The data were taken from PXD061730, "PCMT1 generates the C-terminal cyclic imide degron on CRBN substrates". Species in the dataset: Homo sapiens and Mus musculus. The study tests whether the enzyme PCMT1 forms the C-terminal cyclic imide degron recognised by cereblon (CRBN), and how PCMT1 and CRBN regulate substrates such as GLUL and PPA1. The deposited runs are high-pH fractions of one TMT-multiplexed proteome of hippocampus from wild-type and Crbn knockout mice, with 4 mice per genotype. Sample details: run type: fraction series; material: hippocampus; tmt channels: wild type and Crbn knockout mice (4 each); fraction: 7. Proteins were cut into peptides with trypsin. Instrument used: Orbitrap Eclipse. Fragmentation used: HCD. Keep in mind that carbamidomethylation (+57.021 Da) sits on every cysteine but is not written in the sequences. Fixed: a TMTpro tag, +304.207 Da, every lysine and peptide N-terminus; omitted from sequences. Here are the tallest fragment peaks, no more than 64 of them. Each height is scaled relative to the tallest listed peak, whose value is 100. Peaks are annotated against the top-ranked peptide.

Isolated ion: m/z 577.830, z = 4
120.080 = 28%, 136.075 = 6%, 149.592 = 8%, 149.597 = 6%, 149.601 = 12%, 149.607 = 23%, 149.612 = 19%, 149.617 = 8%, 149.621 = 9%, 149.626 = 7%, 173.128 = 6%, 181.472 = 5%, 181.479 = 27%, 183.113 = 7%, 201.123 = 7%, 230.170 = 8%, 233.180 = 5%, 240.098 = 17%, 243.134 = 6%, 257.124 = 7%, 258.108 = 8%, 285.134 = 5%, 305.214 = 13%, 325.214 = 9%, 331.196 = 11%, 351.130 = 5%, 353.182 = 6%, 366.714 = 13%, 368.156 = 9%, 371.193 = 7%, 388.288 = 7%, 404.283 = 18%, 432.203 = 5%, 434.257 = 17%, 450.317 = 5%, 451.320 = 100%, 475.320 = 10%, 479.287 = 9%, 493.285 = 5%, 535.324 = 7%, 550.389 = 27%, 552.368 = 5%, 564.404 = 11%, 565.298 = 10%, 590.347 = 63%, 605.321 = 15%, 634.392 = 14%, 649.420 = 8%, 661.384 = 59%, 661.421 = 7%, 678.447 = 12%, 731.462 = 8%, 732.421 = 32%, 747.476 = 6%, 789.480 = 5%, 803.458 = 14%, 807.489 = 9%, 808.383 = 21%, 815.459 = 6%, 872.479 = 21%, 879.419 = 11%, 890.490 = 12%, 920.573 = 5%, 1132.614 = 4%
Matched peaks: y1 (451.32) | y2 (550.39) | y3 (678.45) | y4 (807.49) | y5 (920.57) | b1 (404.28) | b2 (475.32) | b3 (590.35) | b4 (661.38) | b5 (732.42) | b6 (803.46) | b7 (890.49) | b9 (1132.61) | y3-NH3 (661.42) | y4-H2O (789.48) | y12-H2O++ (815.46) | b7-H2O (872.48) | int SL-CO (173.13) | int SL-H2O (183.11) | int SL (201.12) | int EQ-H2O (240.10) | int LE (243.13) | int QQ (257.12) | int EQ (258.11) | int LEQ-H2O (353.18) | int LEQ (371.19) | intact tag (305.21)
Candidates: {"VADAAASLEQQLEQVK": 0.99}
PTMs: only the fixed ones
Chemical formula: C88[13C]14H172N22[15N]4O33
Intensity explained: 56%
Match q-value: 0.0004
Protein: Golgin subfamily A member 3 (Golga3, P55937)
Position in protein: 683-698